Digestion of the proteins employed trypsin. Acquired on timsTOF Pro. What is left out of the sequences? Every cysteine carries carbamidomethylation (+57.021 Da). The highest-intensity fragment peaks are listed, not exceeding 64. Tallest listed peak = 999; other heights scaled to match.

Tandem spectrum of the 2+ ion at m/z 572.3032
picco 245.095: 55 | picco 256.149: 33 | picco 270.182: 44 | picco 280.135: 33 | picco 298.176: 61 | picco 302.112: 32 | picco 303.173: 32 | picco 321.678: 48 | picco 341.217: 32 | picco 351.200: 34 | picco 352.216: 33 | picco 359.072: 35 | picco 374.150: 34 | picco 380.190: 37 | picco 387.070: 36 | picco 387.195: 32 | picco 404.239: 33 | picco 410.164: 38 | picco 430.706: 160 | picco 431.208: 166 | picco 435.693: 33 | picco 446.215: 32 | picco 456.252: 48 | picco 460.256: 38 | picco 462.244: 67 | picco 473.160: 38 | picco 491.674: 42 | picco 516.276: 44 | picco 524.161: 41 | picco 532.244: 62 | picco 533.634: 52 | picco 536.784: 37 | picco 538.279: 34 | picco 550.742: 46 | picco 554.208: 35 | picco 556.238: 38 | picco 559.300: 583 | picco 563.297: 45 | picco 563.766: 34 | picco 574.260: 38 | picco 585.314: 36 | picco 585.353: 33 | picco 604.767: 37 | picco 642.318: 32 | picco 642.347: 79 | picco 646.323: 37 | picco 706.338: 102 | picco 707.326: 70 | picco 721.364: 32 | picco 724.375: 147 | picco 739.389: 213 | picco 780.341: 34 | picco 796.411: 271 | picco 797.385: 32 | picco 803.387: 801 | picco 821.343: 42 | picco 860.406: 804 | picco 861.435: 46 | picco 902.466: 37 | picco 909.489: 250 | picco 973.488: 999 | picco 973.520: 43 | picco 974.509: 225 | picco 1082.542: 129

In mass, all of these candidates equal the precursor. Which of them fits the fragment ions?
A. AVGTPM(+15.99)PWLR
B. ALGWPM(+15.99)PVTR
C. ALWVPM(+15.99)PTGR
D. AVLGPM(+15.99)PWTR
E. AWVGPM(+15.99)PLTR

AVLGPM(+15.99)PWTR, listed as D. Matching the b and y ions to the spectrum gives 2 for A, 2 for B, 1 for C, 10 for D and 1 for E.

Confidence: confident, 99%
Peaks accounted for: 462.24 (y3), 559.30 (y4), 706.34 (y5), 803.39 (y6), 860.41 (y7), 430.71 (y7²⁺), 973.49 (y8), 536.78 (y9²⁺), 341.22 (b4), 585.31 (b6), 739.39 (y6-CH4SO), 796.41 (y7-CH4SO), 909.49 (y8-CH4SO), 563.30 (parent-H2O²⁺), 245.10 (internal PM(+15.99)), 270.18 (internal VLG), 431.21 (y7²⁺ M+1)